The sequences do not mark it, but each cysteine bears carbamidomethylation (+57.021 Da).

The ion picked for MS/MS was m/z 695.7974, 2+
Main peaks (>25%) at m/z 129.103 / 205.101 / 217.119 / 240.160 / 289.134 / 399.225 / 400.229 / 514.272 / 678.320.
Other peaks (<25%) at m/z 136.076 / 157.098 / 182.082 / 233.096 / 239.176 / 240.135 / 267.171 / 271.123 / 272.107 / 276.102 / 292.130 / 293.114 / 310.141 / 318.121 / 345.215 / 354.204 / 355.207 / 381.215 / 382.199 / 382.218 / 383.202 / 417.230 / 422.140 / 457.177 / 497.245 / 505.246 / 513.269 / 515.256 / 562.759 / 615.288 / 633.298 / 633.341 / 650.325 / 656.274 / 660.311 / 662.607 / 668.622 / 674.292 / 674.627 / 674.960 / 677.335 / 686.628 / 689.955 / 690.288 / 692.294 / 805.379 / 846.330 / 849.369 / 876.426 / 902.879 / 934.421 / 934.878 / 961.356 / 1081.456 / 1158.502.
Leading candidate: TMEKSDLEM(+15.99)QY (prob. 0.99)
PTMs: oxidation on M9
Formula: C57H91N13O23S2
Calculated monoisotopic mass: 1389.5792 Da
Precursor error: +0.7 ppm
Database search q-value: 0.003
From protein: Keratin, type I cytoskeletal 9 (KRT9, P35527)
Protein positions: 268-278
Neutral mass: 1389.580 Da
Peak annotations: imm(Y) 136.076; y1 182.082; a2 205.101; b2 233.096; b5^2+ 289.134; y2-H2O 292.130; y2-NH3 293.114; y2 310.141; y3 457.177; b6 692.294; b7 805.379; b8 934.421; b9 1081.456; y9 1158.502

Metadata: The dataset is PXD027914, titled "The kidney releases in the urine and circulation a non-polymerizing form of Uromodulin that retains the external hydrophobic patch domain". The biological material was derived from Homo sapiens. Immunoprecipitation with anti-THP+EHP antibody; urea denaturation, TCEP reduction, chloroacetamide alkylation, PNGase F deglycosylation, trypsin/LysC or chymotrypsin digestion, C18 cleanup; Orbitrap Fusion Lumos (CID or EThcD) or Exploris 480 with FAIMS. Sample details: method: Orbitrap Fusion Lumos, chymotrypsin digest, EThcD. The protein sample was treated with chymotrypsin for digestion. MS2 fragmentation method: HCD.